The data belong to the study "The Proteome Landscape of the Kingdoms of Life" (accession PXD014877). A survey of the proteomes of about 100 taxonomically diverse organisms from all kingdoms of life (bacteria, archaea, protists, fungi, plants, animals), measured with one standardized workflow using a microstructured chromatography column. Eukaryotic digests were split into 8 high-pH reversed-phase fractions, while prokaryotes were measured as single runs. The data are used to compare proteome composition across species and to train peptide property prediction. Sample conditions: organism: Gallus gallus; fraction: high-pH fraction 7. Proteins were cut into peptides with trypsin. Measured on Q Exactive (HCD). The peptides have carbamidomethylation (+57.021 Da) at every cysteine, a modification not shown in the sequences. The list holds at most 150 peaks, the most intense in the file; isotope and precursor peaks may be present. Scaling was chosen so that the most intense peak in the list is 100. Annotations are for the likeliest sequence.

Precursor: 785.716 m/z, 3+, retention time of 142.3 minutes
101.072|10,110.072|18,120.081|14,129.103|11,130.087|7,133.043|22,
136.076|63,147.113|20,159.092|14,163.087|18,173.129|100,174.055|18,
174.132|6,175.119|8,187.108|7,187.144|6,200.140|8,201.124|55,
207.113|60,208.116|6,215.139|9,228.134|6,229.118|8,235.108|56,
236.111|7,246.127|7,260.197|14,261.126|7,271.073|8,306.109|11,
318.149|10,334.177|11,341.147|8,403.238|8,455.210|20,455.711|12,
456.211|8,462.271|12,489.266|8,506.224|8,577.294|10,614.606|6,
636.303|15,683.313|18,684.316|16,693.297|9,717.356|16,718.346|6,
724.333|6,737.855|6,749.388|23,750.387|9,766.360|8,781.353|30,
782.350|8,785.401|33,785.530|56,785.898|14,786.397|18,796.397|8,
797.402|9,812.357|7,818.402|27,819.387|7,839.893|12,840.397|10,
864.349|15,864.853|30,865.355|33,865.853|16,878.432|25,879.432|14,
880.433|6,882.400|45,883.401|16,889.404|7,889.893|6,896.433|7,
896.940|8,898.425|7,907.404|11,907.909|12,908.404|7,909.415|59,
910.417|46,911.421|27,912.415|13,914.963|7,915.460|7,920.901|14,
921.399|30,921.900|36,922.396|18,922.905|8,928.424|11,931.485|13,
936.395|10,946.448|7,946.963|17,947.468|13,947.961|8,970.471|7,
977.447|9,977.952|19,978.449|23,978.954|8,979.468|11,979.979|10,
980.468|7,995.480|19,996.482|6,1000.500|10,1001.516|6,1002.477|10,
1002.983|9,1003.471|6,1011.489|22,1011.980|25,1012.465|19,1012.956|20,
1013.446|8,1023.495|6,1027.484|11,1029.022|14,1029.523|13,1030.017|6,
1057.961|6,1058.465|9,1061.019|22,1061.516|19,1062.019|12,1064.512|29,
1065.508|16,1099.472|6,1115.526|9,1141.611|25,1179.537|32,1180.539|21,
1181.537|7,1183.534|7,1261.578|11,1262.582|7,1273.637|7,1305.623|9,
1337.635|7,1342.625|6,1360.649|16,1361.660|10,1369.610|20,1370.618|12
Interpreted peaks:
imm Y 136.076
a2 207.113
b2 235.108
y8 882.400
y7 781.353
y8-CH4SO 818.402
y19++ 1061.019
y18++ 1011.489
y9 995.480
y19++ 13C 1061.516
imm H 110.072
y17++ 946.963
b12 1360.649
y8 13C 883.401
y7-CH4SO 717.356
imm F 120.081
y19-CH4SO++ 1029.022
y19-CH4SO++ 13C 1029.523
y17++ 13C 947.468
y9-CH4SO 931.485
y4 462.271
y19++ 13C2 1062.019
y15++ 839.893
b3 334.177
b11 1261.578
y5 577.294
y15++ 13C 840.397
b9-H2O 1000.500
imm Q 101.072
b12 13C 1361.660
y18-H2O++ 1002.477
y18-H2O++ 13C 1002.983
y16++ 13C 896.940
y1 175.119
y14++ 766.360
y7 13C 782.350
y17++ 13C2 947.961
y17-CH4SO++ 13C 915.460
y12 1337.635
b11 13C 1262.582
b2 13C 236.111
y16++ 896.433
y12-CH4SO 1273.637
y17-CH4SO++ 914.963
y6 724.333
y13++ 737.855
a2 13C 208.116
y19-CH4SO++ 13C2 1030.017
y9 13C 996.482
b12-H2O 1342.625
Candidate: AYVETLFGHQDVITGM[Oxidation]DSLSR
Reliability: 99%
Mods: oxidation on M16
Elemental formula: C102H159N27O35S
Matched intensity: 33%
Bond coverage: 16 of 20
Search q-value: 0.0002
Protein: U3 small nucleolar RNA-interacting protein 2 (RRP9, A0A8V1AIT4)
Residues: 273-293
Organism: Gallus gallus
Measured neutral mass: 2354.126 Da
Termini: one end was not made by the enzyme
Stretches of unproven order: A1-Y2, Q10-D11, S18-S20